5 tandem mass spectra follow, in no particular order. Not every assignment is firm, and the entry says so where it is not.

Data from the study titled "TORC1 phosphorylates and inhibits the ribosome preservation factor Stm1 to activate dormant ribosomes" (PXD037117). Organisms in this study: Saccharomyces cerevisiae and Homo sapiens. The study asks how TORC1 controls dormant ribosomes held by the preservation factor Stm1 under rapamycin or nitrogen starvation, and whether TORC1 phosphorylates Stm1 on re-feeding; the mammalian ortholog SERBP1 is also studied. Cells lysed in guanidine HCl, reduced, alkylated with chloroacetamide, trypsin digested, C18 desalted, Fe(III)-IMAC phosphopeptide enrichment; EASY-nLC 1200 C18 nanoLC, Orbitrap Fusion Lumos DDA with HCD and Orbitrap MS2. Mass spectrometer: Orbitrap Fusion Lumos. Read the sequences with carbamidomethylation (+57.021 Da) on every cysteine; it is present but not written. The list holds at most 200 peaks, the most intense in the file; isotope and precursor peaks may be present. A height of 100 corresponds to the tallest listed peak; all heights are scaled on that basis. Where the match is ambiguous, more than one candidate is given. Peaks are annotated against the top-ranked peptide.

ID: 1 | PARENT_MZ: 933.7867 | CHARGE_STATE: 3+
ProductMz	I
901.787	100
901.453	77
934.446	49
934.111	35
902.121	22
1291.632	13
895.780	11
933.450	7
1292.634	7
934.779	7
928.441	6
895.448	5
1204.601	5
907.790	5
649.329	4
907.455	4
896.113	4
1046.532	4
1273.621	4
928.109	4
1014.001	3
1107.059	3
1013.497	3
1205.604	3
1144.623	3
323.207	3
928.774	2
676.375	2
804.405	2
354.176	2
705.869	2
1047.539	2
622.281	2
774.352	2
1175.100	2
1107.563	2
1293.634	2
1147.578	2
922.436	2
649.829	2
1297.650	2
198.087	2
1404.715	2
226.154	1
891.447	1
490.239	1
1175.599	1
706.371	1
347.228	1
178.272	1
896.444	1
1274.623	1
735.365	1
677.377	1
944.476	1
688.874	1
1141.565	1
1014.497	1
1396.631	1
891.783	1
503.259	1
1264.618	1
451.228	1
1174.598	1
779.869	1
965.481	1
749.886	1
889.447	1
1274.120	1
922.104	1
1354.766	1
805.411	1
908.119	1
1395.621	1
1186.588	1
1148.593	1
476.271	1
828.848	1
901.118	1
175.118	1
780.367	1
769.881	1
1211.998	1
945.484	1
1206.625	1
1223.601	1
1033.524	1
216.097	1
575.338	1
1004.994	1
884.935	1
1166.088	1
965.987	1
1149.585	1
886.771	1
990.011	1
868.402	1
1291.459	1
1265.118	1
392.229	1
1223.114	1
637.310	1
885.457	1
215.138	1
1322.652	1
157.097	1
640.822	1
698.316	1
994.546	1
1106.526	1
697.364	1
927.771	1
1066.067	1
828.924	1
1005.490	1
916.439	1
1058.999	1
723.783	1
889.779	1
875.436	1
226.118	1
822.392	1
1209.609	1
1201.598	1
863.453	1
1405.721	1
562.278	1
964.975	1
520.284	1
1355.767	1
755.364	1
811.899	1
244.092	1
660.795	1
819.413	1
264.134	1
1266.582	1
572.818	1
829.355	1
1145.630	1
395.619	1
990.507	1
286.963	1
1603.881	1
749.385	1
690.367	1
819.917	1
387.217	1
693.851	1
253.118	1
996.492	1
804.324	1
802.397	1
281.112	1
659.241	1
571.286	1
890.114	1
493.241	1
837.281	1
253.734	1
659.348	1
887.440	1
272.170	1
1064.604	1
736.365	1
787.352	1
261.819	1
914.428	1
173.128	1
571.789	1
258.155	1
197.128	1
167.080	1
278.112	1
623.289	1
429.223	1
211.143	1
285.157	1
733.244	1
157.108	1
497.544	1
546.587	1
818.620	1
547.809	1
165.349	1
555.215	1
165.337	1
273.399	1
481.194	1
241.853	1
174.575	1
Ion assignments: no ion series assigned
Possible sequences: unidentified

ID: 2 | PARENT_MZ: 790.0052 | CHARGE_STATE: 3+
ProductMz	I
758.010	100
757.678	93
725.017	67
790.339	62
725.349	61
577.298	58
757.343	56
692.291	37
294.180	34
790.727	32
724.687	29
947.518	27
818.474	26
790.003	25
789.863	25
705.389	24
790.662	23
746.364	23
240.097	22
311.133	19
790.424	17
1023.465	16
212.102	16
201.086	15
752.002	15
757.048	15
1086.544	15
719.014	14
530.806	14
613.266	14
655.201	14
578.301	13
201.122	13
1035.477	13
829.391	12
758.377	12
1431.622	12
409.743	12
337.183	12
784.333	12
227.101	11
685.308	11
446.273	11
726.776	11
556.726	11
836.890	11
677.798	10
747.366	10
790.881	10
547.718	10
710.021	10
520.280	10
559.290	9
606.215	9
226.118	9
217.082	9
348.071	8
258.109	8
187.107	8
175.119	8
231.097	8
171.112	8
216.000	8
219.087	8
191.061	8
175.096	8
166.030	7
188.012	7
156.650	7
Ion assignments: no ion series assigned
Possible sequences: unidentified

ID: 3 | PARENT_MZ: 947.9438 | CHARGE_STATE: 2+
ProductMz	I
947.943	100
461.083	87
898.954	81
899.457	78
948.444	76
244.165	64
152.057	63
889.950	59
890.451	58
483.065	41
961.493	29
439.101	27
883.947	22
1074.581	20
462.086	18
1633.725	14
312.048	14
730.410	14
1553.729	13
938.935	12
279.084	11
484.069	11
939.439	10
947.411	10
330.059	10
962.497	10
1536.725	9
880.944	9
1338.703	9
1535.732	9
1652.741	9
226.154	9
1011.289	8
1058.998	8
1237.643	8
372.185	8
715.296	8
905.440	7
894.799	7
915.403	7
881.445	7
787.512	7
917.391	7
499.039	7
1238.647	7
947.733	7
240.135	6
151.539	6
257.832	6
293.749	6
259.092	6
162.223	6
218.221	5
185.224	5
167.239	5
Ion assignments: no ion series assigned
Possible sequences: no confident match

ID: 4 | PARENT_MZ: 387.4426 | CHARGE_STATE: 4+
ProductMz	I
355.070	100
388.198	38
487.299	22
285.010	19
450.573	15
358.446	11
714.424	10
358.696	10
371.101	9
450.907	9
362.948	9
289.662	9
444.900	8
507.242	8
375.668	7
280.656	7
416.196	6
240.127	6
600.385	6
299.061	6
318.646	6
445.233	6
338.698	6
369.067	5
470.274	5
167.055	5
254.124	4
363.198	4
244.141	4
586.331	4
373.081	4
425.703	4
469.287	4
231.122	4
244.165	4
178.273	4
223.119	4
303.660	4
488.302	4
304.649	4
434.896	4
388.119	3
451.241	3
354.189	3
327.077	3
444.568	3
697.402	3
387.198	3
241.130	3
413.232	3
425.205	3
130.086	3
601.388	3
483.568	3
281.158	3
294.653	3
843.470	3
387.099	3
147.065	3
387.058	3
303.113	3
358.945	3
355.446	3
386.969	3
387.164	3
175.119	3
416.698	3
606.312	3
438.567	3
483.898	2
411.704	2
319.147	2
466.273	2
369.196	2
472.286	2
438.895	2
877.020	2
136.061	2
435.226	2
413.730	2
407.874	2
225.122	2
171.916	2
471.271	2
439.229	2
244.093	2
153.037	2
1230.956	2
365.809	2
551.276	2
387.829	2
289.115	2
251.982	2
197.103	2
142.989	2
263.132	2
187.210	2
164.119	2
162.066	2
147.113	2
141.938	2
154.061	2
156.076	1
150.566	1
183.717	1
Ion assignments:
| m/z | ion |
|---|---|
| 147.113 | y1 +K |
| 244.165 | y2 +P |
| 487.299 | y4 +SR |
| 600.385 | y5 +L |
| 714.424 | y6 +N |
| 843.470 | y7 +E |
| 130.086 | y1-NH3 |
| 469.287 | y4-H2O |
| 470.274 | y4-NH3 |
| 697.402 | y6-NH3 |
| 413.232 | y7-H2O++ |
| 606.312 | b6-H3PO4 |
| 303.660 | b6-H3PO4++ |
| 425.205 | b8-H3PO4++ |
| 362.948 | precursor-H3PO4++++ |
| 363.198 | precursor-H3PO4++++ 13C |
| 413.730 | y7-H2O++ 13C |
| 471.271 | y4-NH3 13C |
| 488.302 | y4 13C |
| 601.388 | y5 13C |
Possible sequences:
#1 VGRSS(ph)HENLSRPK (confidence 55%)
#2 VGRS(ph)SHENLSRPK (confidence 45%)

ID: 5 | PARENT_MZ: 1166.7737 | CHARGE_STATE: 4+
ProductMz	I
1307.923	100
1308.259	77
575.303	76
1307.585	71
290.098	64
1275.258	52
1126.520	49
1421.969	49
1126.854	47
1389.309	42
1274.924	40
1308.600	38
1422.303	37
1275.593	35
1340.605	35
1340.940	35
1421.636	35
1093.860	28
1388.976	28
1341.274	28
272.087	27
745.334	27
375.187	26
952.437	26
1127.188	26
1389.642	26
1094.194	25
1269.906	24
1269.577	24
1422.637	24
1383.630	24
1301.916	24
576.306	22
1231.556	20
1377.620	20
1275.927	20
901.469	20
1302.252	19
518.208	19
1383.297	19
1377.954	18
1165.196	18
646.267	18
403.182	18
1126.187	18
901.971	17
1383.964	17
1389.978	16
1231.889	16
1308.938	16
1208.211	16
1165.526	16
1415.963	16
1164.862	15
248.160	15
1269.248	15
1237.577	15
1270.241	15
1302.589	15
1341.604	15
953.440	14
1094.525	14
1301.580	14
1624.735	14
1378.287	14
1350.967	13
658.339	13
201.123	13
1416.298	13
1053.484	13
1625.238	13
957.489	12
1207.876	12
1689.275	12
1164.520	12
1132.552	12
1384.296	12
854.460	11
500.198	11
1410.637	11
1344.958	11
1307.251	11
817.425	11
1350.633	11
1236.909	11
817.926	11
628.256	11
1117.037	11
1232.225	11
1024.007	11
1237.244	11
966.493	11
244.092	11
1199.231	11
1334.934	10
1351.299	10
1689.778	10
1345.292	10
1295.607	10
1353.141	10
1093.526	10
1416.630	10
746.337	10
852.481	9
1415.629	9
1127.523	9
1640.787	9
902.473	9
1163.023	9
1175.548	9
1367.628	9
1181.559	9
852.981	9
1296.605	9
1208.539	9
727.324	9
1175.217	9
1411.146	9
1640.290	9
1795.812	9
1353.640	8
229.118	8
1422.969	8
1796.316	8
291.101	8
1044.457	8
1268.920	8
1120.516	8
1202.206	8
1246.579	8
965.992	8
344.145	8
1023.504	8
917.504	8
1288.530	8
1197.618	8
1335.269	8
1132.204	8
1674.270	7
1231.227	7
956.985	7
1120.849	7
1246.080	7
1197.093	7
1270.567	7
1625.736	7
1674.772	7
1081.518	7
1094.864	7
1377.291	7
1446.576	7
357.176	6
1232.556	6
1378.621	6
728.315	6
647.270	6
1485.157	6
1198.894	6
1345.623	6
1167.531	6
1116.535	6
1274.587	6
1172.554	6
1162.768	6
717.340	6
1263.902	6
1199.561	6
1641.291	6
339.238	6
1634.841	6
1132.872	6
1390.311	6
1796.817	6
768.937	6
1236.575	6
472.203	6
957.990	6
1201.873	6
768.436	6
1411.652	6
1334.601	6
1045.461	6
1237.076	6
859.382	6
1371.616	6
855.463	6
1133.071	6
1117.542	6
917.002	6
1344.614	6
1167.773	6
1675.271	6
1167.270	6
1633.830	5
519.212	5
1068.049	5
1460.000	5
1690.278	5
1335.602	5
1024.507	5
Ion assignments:
| m/z | ion |
|---|---|
| 248.160 | y2 +TK |
| 575.303 | y5 +PTE |
| 952.437 | y8 +PVT(ph) |
| 1053.484 | y9 +T |
| 1295.607 | y11 +IE |
| 1633.830 | y14 +PIK |
| 817.425 | y14++ |
| 901.469 | y16++ +PA |
| 965.992 | y17++ +E |
| 1023.504 | y18++ +D |
| 1116.535 | y20++ +AD |
| 1410.637 | y25++ |
| 1126.187 | y30+++ |
| 1164.520 | y31+++ +D |
| 1231.227 | y33+++ +AE |
| 1307.251 | y35+++ +NN |
| 290.098 | b3 +SSD |
| 403.182 | b4 +I |
| 518.208 | b5 +D |
| 646.267 | b6 +Q |
| 745.334 | b7 +V |
| 859.382 | b8 +N |
| 1044.457 | b10 +NA |
| 1288.530 | b12 +ED |
| 658.339 | y6-H3PO4 |
| 854.460 | y8-H3PO4 |
| 768.436 | y14-H3PO4++ |
| 852.481 | y16-H3PO4++ |
| 917.002 | y17-H3PO4++ |
| 956.985 | y17-H2O++ |
| 1172.554 | y21-NH3++ |
| 1236.575 | y22-H2O++ |
| 272.087 | b3-H2O |
| 500.198 | b5-H2O |
| 628.256 | b6-H2O |
| 727.324 | b7-H2O |
| 728.315 | b7-NH3 |
| 375.187 | a4 |
| 717.340 | a7 |
| 201.123 | int DI-CO |
| 229.118 | int DI |
| 244.092 | int DQ |
| 339.238 | int PIK |
| 344.145 | int DID |
| 357.176 | int IDQ |
| 472.203 | int DIDQ |
| 291.101 | b3 13C |
| 519.212 | b5 13C |
| 576.306 | y5 13C |
| 647.270 | b6 13C |
| 746.337 | b7 13C |
| 768.937 | y14-H3PO4++ 13C |
| 817.926 | y14++ 13C |
| 852.981 | y16-H3PO4++ 13C |
| 855.463 | y8-H3PO4 13C |
| 901.971 | y16++ 13C |
| 902.473 | y16++ 13C2 |
| 917.504 | y17-H3PO4++ 13C |
| 953.440 | y8 13C |
| 957.489 | y17-H2O++ 13C |
| 957.990 | y17-H2O++ 13C2 |
| 966.493 | y17++ 13C |
| 1024.007 | y18++ 13C |
| 1024.507 | y18++ 13C2 |
| 1045.461 | b10 13C |
| 1117.037 | y20++ 13C |
| 1117.542 | y20++ 13C2 |
| 1126.520 | y30+++ 13C |
| 1126.854 | y30+++ 13C2 |
| 1127.188 | y30+++ 13C3 |
| 1164.862 | y31+++ 13C |
| 1165.196 | y31+++ 13C2 |
| 1165.526 | y31+++ 13C3 |
| 1231.556 | y33+++ 13C |
| 1231.889 | y33+++ 13C2 |
| 1232.225 | y33+++ 13C3 |
| 1237.076 | y22-H2O++ 13C |
| 1237.577 | y22-H2O++ 13C2 |
| 1296.605 | y11 13C |
| 1411.146 | y25++ 13C |
| 1411.652 | y25++ 13C2 |
| 1634.841 | y14 13C |
Possible sequences:
#1 SSDIDQVNNAEDPSRDTSGWEEADDEPAPIKIETPVT(ph)PTETK (confidence 98%)